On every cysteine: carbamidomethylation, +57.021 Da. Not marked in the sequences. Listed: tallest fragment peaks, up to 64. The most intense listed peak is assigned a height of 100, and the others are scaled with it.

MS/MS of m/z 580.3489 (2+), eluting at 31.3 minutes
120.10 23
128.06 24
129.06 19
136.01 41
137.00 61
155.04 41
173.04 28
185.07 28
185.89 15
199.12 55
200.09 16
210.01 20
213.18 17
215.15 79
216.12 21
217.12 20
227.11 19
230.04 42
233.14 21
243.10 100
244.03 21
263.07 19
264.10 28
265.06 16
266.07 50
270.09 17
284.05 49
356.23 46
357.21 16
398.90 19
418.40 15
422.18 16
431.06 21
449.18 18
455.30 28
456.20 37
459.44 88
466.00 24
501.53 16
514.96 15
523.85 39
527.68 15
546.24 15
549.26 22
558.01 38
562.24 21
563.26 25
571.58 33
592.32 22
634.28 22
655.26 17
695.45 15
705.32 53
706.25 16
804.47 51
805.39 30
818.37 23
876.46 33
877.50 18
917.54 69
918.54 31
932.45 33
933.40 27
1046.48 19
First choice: LEIVLK[+8.0142]GDEK[+8.0142]
Conf.: high, 99%
Alternatives: none found
PTMs: a heavy SILAC label on K6 and a heavy SILAC label on K10
Formula: C39[13C]12H90N8[15N]4O17
Calculated monoisotopic mass: 1158.6831 Da
Intensity explained: 50%
Cleavages seen: 8 of 9
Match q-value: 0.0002
Protein match: Elongation factor 2 (EFT1, P32324)
Protein's organism: Saccharomyces cerevisiae
Order not shown by the fragments: G7-D8
Peak annotations: 243.10 -> b2, 459.44 -> y8++, 215.15 -> a2, 917.54 -> y8, 137.00 -> y1-H2O, 705.32 -> y6, 804.47 -> y7, 284.05 -> y2, 356.23 -> b3, 155.04 -> y1, 523.85 -> y9++, 456.20 -> y4, 876.46 -> b8, 571.58 -> precursor-H2O++, 918.54 -> y8 13C, 805.39 -> y7 13C, 455.30 -> b4, 592.32 -> y5, 1046.48 -> y9, 877.50 -> b8 13C, 357.21 -> b3 13C, 706.25 -> y6 13C

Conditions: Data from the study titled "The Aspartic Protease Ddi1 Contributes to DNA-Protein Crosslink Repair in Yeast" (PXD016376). The specimen is from Saccharomyces cerevisiae. Sample details: material: chromatin fraction. Protease for the digest: trypsin. Spectra were acquired by HCD fragmentation; the instrument was Orbitrap Fusion. Low-resolution MS/MS; allow 0.5 m/z on fragment masses.